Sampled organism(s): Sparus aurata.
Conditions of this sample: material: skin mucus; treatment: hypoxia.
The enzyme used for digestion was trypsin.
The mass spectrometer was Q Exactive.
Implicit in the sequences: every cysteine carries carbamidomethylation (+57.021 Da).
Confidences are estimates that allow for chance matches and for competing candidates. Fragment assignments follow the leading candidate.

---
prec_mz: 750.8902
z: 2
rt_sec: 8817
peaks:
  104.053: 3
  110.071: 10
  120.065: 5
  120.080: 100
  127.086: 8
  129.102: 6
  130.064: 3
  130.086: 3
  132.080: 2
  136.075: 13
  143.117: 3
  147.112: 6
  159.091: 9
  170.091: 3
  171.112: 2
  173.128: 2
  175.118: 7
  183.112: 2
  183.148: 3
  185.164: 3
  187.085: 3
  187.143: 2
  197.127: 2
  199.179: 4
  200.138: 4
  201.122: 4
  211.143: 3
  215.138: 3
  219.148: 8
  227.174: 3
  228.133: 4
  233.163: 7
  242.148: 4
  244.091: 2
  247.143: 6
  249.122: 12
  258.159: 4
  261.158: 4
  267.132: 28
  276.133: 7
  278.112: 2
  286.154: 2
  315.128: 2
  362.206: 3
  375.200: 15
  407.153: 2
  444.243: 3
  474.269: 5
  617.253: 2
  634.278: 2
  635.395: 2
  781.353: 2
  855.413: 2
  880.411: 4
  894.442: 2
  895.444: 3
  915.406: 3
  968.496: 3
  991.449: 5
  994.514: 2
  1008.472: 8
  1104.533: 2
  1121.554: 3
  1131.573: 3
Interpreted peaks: 120.065 [y1], 267.132 [y2], 247.143 [b2], 375.200 [b3], 474.269 [b4], 880.411 [b7], 1008.472 [b9], 1121.554 [b10], 249.122 [y2-H2O], 362.206 [y3-H2O], 991.449 [b9-NH3], 1104.533 [b10-NH3], 219.148 [a2], 143.117 [internal GL-CO], 171.112 [internal GL], 199.179 [internal LI-CO], 200.138 [internal QV-CO], 227.174 [internal LI], 228.133 [internal QV], 233.163 [internal IF-CO], 242.148 [internal AGL], 244.091 [internal NE], 261.158 [internal IF], 276.133 [internal FQ], 278.112 [internal YN], 315.128 [internal NEA], 407.153 [internal YNE], 120.080 [imm. F], 136.075 [imm. Y]
First choice: VFQVYNEAGLIFT
Certainty: 99%
Mods: none | Formula: C72H105N15O20 | Monoisotopic mass: 1499.7660 Da | Precursor mass error: -0.1 ppm | Matched intensity: 68% | Cleavages seen: 8 of 12 | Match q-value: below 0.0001 | Source protein: Glutamate dehydrogenase (A0A671Y4A9) | Residues: 29-41 | Measured neutral mass: 1499.766 Da | Residues the ladder does not order: V1-F2, Y5-E7, A8-G9